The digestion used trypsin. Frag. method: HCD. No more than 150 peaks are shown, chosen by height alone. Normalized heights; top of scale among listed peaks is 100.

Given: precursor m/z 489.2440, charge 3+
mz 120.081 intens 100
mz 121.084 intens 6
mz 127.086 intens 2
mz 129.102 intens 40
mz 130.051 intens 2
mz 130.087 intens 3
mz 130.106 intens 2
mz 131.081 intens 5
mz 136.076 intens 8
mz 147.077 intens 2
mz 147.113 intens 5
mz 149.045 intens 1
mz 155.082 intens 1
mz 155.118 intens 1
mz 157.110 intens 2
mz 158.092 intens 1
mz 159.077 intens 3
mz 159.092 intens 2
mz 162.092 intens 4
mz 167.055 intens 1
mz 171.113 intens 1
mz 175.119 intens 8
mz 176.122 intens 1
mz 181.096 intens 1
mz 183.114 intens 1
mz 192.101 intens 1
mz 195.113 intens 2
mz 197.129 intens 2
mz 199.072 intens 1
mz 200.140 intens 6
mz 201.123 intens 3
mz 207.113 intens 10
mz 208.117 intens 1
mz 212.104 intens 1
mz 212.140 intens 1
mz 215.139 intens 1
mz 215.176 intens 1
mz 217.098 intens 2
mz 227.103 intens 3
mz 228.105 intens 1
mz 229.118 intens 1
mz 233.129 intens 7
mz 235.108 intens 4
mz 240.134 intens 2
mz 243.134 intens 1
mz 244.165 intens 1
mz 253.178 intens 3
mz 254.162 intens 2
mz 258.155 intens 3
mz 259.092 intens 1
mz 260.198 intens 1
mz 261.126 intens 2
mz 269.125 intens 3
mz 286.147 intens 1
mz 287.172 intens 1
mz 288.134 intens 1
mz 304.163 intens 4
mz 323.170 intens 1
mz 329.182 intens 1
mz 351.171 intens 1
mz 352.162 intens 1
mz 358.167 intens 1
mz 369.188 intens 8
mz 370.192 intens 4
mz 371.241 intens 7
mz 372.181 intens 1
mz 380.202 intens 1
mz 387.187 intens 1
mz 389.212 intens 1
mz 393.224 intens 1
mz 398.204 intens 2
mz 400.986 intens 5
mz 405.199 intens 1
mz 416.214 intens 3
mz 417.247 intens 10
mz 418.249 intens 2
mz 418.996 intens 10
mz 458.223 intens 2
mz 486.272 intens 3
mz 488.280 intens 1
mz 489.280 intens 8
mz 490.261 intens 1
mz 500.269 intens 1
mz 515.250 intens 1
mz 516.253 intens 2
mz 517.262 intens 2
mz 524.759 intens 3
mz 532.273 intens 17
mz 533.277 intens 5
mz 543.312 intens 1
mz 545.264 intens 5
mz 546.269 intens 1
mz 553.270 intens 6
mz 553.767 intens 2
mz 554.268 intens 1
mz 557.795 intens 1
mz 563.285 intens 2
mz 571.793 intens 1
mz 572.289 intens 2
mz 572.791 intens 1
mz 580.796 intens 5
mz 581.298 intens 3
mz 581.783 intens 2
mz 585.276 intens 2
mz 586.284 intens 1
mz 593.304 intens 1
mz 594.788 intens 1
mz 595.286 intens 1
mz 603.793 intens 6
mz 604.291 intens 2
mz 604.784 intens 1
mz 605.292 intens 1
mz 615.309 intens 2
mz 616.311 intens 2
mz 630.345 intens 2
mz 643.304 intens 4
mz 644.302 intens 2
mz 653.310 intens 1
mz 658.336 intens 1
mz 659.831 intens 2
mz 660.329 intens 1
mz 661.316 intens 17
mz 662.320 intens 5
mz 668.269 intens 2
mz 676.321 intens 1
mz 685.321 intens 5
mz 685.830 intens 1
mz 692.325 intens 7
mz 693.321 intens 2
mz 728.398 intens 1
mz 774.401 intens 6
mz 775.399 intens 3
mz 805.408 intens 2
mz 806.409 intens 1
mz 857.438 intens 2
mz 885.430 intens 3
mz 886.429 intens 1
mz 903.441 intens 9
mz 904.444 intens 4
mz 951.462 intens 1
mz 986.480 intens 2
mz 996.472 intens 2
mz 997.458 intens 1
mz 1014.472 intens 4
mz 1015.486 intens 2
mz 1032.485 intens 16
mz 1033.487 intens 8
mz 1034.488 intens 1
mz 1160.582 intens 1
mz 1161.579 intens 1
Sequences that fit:
- FSAKEELEDLT(+27.99)R (confidence 0.90)
Modified residues: formylation on T11
Elemental formula: C63H100N16O24
Calculated monoisotopic mass: 1464.7096 Da
Precursor error: +0.4 ppm
Matched intensity: 57%
Measured neutral mass: 1464.710 Da
Residues whose order the peaks leave open: none
Fragment annotation: 120.081 [imm F], 532.273 [y4], 661.316 [y5], 1032.485 [y8], 207.113 [a2], 417.247 [y3], 903.441 [y7], 175.119 [y1], 1033.487 [y8 13C], 692.325 [b6], 121.084 [imm F 13C], 774.401 [y6], 200.140 [int AK], 580.796 [y9 2+], 533.277 [y4 13C], 131.081 [int SA-CO], 662.320 [y5 13C], 643.304 [y5-H2O], 304.163 [y2], 235.108 [b2], 904.444 [y7 13C], 1014.472 [y8-H2O], 416.214 [int SAKE], 775.399 [y6 13C], 885.430 [y7-H2O], 201.123 [int DL-CO], 159.077 [int SA], 581.298 [y9 2+ 13C], 581.783 [b10 2+], 157.110 [y1-H2O], 805.408 [b7], 418.249 [y3 13C], 659.831 [y11 2+], 563.285 [b5], 644.302 [y5-H2O 13C], 217.098 [b2-H2O], 572.289 [y9-H2O 2+ 13C], 458.223 [int AKEE], 158.092 [y1-NH3], 660.329 [y11 2+ 13C], 215.139 [int EL-CO], 243.134 [int EL], 571.793 [y9-H2O 2+], 329.182 [int AKE], 288.134 [b3-H2O], 259.092 [int EE], 1034.488 [y8 13C2], 886.429 [y7-H2O 13C], 1160.582 [y9], 287.172 [int SAK], 515.250 [y4-NH3], 500.269 [int KEEL], 387.187 [int KEE], 1161.579 [y9 13C], 176.122 [y1 13C], 806.409 [b7 13C], 572.791 [y9-H2O 2+ 13C2], 208.117 [a2 13C], 229.118 [int DL]